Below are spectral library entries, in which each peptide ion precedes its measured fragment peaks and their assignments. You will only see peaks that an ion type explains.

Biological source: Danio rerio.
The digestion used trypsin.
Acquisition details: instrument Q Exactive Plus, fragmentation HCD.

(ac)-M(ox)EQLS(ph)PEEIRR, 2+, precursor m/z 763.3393
175.1207 22 y1+, 190.0552 15 b1+,
255.0992 4 b2-CH4SO+, 331.2185 4 y2+,
400.2237 30 y6++, 434.7347 6 y7-H3PO4++,
444.3038 6 y3+, 491.2765 9 y8-H3PO4++,
555.3040 7 y9-H3PO4++, 573.3472 5 y4+,
619.8259 5 y10-H3PO4++, 714.3486 100 parent-H3PO4++,
731.3381 10 parent-CH4SO++, 782.4139 4 y6-NH3+,
799.4398 13 y6+, 868.4611 6 y7-H3PO4+
How sure: very high, 99%